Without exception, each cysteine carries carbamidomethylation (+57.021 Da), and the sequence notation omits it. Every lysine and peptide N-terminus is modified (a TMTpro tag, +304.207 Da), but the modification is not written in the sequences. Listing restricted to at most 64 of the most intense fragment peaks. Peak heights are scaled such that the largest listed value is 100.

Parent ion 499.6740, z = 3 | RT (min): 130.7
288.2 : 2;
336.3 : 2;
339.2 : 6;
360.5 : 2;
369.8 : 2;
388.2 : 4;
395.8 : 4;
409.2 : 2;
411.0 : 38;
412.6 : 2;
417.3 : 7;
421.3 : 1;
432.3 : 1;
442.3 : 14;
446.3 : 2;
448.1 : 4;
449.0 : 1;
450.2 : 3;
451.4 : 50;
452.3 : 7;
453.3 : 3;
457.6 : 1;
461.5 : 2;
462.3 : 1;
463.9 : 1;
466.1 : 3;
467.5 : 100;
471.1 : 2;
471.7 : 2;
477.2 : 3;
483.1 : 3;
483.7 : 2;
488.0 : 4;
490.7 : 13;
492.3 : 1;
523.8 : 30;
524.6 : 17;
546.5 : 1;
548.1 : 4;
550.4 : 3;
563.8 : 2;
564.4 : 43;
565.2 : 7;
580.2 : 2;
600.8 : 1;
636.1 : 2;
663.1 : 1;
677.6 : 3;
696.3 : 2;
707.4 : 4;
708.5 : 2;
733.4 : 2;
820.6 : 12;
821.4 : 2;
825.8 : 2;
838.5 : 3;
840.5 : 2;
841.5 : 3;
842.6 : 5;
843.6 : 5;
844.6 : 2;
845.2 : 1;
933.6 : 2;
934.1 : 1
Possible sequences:
1. LFAALLIK (prob. 99%)
Mods: only the fixed ones
Chemical formula: C61[13C]14H127N11[15N]4O15
Explained intensity: 65%
Cleavages seen: 4 of 7
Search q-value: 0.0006
Protein: Brefeldin A-inhibited guanine nucleotide-exchange protein 1 (Arfgef1, G3X9K3)
Residues: 1610-1617
Precursor neutral mass: 1496.000 Da
Residues whose order the peaks leave open: L1-A4
Annotated peaks: 467.5 (b6^2), 451.4 (y1), 564.4 (y2), 411.0 (b5^2), 523.8 (b7^2), 820.6 (b5), 452.3 (y1 13C), 707.4 (b4), 395.8 (y4^2), 677.6 (y3), 821.4 (b5 13C), 933.6 (b6), 708.5 (b4 13C)

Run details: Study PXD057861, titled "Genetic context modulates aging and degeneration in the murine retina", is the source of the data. The origin of the sample is Mus musculus. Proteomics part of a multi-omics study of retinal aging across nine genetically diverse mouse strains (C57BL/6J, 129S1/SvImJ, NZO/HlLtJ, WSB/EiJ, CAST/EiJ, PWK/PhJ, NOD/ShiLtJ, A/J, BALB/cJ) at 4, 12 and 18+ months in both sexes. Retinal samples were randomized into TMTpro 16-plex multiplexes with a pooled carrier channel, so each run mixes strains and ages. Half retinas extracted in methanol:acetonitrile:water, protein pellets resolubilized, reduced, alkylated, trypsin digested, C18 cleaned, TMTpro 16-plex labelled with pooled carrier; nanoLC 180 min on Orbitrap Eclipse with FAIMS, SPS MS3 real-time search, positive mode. Digestion enzyme: trypsin. Spectra from Orbitrap Eclipse, fragmentation method CID. Low-resolution MS/MS; allow 0.5 m/z on fragment masses.